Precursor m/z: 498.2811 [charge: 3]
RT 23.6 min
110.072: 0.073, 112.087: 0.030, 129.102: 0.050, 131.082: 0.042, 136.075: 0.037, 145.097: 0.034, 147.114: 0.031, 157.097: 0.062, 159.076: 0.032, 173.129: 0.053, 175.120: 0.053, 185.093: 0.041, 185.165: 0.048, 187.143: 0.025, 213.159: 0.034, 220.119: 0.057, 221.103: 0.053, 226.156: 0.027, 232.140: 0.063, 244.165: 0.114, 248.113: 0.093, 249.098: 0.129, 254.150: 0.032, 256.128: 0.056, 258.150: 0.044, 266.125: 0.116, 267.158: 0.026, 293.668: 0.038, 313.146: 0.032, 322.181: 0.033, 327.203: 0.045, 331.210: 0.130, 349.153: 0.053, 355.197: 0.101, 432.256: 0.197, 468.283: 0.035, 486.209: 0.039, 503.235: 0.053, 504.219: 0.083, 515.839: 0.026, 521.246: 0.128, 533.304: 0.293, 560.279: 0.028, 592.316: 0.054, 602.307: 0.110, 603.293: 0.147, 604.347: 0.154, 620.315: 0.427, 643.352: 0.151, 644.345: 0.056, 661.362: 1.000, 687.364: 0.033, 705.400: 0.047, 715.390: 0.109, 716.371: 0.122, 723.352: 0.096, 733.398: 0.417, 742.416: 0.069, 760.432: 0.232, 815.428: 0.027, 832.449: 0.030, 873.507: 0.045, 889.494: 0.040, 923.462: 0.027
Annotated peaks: y7 at 661.362; b6 at 620.315; b7 at 733.398; y5 at 533.304; y8 at 760.432; y4 at 432.256; y6 at 604.347; y7-H2O at 643.352; b6-NH3 at 603.293; y3 at 331.210; b2-NH3 at 249.098; b5 at 521.246; b7-NH3 at 716.371; b2 at 266.125; b6-H2O at 602.307; b7-H2O at 715.390; internal PSAV at 355.197; b2-H2O at 248.113; b5-NH3 at 504.219; Imm-H at 110.072; y8-H2O at 742.416; y2 at 232.140; internal VG at 157.097; internal PSA at 256.128; a6 at 592.316; b5-H2O at 503.235; y1 at 175.120; internal VG-CO at 129.102; internal VL-CO at 185.165; a7 at 705.400; y9 at 873.507; y5-H2O^2+ at 258.150; internal SA-CO at 131.082; internal PS at 185.093; b9 at 889.494; y6-H2O^2+ at 293.668; internal PSAVL at 468.283; internal VL at 213.159; y7-H2O^2+ at 322.181; internal SA at 159.076; Imm-R-NH3 at 112.087; y5^2+ at 267.158
Peptide call: QHPSAVLVGATTVGR, almost certain
PTMs: none
Elemental formula: C64H109N21O20
Monoisotopic mass: 1491.8158 Da
Explained intensity: 84%
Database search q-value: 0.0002
Observed mass: 1491.821 Da
Residues whose order the peaks leave open: Q1-H2, P3-A5

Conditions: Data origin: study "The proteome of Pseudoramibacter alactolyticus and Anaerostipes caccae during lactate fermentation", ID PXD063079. Species in the dataset: Anaerostipes caccae and Pseudoramibacter alactolyticus. Conditions of this sample: material: cells; time: mid-exponential phase. Digestion: trypsin. MS instrument: Q Exactive | fragmentation: HCD.